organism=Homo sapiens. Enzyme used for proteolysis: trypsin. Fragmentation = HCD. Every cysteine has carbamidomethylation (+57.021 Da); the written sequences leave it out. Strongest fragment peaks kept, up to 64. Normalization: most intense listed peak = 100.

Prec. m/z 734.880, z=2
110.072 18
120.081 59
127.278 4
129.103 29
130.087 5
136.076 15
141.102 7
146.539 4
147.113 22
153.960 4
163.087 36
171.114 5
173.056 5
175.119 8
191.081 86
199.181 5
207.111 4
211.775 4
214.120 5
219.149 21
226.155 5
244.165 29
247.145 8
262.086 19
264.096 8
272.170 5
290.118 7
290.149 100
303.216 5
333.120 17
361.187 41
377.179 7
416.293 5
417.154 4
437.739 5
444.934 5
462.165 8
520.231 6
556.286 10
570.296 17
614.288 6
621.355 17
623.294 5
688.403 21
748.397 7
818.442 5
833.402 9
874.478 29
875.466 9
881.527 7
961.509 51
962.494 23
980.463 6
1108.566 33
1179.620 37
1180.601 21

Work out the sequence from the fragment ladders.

With a charge of 2+, the precursor at m/z 734.880 amounts to 1467.745 Da as a neutral molecule.

Series: y; read from: C-terminus; start: water plus a proton (19.018):
y1 147.113: +128.095 = K
y2 303.216: +156.103 = R
y3 416.293: +113.077 = L/I
y ion 688.403: +272.110 = residues not identified by this step
y ion 874.478: +186.075 = maybe W, or A + D, or E + G; order not shown
y ion 961.509: +87.031 = S
y ion 1108.566: +147.057 = F
y ion 1179.620: +71.054 = A
What remains between the final y ion and the whole peptide (MH+)? 289.13 = residues not identified by this step

b ladder, starting at 1.007 for a proton, read from the N-terminus:
b1 191.081: +190.074 = F with the terminal +43.01
b2 290.149: +99.068 = V
b3 361.187: +71.038 = A

That gives (carb)-FVAFS{186.075}{272.110}LRK; these steps do not settle the rest. Read L as L or I.

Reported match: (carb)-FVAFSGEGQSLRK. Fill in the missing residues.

GE accounts for the 186.075 gap (calc. 186.064).
GQS accounts for the 272.110 gap (calc. 272.112).
Whole peptide: calculated 1467.747 Da, measured 1467.745.

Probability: 0.99
Assignments:
y1: 147.113
y2: 303.216
y3: 416.293
y6: 688.403
y8: 874.478
y8++: 437.739
y9: 961.509
y10: 1108.566
y11: 1179.620
b1: 191.081
b2: 290.149
b3: 361.187
y1-H2O: 129.103
y1-NH3: 130.087
a1: 163.087
int VA: 171.114
F immonium: 120.081